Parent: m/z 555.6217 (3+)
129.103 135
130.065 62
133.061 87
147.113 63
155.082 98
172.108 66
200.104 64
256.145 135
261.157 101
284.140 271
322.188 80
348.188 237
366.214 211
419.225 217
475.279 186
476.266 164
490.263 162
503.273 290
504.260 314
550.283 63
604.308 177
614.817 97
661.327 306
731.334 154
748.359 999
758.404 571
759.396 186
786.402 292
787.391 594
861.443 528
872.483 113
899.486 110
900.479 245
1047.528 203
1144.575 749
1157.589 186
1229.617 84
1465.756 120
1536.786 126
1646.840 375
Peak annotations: 147.113 y1, 261.157 y2, 348.188 y3, 419.225 y4, 490.263 y5, 604.308 y6, 661.327 y7, 748.359 y8, 861.443 y9, 1047.528 y10, 1144.575 y11, 1465.756 y14, 1536.786 y15, 200.104 b2, 129.103 y1-H2O, 731.334 y8-NH3, 366.214 b4-H2O, 503.273 b5-H2O, 504.260 b5-NH3, 786.402 b7-H2O, 787.391 b7-NH3, 899.486 b8-H2O, 900.479 b8-NH3, 1157.589 b11-H2O, 1229.617 b12-NH3, 614.817 b12-H2O++, 172.108 a2, 256.145 internal PW-CO, 284.140 internal PW, 322.188 internal LAH
Peptide call: QALAHPWISGNAASNK
Confidence in the match: confident
Mods: none; Molecular formula: C73H113N23O22; Monoisotopic mass: 1663.8431 Da; Mass error: +0.1 ppm; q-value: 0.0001; Species: Trichoplusia ni; Precursor neutral mass: 1663.843 Da

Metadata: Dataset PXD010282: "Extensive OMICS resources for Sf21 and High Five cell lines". The study covers Spodoptera frugiperda and Trichoplusia ni. Sample details: strain: High Five; material: cells; extract: tryptic peptides, high pH reversed-phase prefractionated; method: MaxQuant Andromeda peak list, HCD FTMS. Protease used: trypsin. Where isotope peaks gave a fragment's charge, it was converted to its singly charged m/z.